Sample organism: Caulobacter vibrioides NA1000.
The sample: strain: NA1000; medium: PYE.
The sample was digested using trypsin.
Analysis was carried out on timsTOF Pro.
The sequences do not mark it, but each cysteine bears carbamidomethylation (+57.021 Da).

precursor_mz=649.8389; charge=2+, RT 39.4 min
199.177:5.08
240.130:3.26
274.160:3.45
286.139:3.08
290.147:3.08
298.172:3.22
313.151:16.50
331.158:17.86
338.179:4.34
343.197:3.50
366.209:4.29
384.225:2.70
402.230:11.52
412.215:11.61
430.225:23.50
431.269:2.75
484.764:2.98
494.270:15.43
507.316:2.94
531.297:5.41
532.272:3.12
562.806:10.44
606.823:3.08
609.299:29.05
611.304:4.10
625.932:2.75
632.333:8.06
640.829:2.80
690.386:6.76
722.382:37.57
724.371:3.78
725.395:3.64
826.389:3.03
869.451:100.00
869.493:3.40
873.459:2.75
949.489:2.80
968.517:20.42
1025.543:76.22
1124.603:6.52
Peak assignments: {"y2 +YR": 338.18, "y4 +GV": 494.27, "y5 +D": 609.30, "y6 +I": 722.38, "y7 +F": 869.45, "y8 +V": 968.52, "y8++": 484.76, "y9 +G": 1025.54, "y10 +V": 1124.60, "y10++": 562.81, "b4": 331.16, "b5 +V": 430.23, "b7 +FI": 690.39, "b4-H2O": 313.15, "b5-H2O": 412.22, "p-H2O++": 640.83, "internal-IDG": 286.14, "internal-SVGV": 343.20}
Likeliest peptide: SSVGVFIDGVYR (prob. 0.99)
PTMs: none
Calculated mass: 1297.6667 Da
Explained intensity: 82%
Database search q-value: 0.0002
Protein's organism: Caulobacter vibrioides